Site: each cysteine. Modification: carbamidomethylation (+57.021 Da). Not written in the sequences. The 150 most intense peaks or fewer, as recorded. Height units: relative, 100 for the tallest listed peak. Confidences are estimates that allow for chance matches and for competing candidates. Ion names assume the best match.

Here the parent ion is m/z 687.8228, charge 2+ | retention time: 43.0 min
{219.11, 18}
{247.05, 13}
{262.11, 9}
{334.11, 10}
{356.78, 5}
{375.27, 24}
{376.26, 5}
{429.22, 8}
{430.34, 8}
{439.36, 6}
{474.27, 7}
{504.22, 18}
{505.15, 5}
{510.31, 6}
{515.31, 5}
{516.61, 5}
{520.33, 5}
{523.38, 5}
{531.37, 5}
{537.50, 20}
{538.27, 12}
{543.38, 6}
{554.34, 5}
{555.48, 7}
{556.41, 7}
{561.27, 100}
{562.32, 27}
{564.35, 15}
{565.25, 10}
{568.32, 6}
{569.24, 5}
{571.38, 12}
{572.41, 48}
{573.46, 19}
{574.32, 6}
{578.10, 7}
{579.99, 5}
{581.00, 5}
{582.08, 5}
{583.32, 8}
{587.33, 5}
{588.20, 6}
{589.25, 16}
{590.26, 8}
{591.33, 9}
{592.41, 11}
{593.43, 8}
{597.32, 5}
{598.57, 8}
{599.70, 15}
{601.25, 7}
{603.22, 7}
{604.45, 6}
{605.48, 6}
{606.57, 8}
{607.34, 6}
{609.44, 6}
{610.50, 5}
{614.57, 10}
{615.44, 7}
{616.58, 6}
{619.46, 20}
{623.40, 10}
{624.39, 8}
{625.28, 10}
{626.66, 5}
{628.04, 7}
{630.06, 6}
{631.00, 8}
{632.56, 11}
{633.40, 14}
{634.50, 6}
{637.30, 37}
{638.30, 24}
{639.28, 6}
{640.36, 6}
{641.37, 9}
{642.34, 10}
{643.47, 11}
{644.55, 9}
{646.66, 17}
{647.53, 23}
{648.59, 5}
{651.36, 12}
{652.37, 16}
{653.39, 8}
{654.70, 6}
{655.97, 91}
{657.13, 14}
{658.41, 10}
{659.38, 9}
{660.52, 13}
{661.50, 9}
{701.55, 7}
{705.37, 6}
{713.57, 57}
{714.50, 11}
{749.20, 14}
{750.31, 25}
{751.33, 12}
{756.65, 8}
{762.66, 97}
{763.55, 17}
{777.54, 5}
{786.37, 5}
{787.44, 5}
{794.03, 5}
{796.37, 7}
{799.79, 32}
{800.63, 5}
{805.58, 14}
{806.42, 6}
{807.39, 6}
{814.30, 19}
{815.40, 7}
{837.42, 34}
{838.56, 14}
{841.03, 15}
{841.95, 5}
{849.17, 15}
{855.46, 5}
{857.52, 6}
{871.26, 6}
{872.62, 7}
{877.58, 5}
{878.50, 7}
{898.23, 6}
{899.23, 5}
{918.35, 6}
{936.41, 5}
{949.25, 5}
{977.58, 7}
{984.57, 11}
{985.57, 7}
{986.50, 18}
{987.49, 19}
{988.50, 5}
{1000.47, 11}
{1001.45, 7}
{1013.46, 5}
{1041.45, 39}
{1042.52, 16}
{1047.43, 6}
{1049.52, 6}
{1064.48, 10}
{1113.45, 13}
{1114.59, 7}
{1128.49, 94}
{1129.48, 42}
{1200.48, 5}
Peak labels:
- y2+ +SR, 262.11
- y3+ +I, 375.27
- y4+ +E, 504.22
- y5+ +G, 561.27
- y7+ +YL, 837.42
- y8+ +M(ox), 984.57
- y9+ +G, 1041.45
- y10+ +S, 1128.49
- b2+ +M(ox)V, 247.05
- b3+ +S, 334.11
- b7+, 814.30
- b8+ +G, 871.26
- b9+ +E, 1000.47
- b10+ +I, 1113.45
- b11+ +S, 1200.48
- b7-H2O+, 796.37
- a2+, 219.11
- y3+ isotope, 376.26
- y4+ isotope, 505.15
- y5+ isotope, 562.32
- b7+ isotope, 815.40
- y7+ isotope, 838.56
- y8+ isotope, 985.57
- b9+ isotope, 1001.45
- y9+ isotope, 1042.52
- b10+ isotope, 1114.59
- y10+ isotope, 1129.48
Candidate: M(ox)VSGM(ox)YLGEISR (near certain)
Formula: C57H95N15O20S2; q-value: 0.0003; Protein's organism: Trypanosoma cruzi; Order taken from the database: M1-V2, Y6-L7

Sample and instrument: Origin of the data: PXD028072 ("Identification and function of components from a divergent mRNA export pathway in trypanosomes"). The analysed material came from Trypanosoma cruzi Dm28c. Conditions of this sample: strain: Dm28c; genotype: wild type. The sample was digested using trypsin. Data were collected on LTQ Orbitrap XL ETD. Low-resolution MS/MS; allow 0.5 m/z on fragment masses.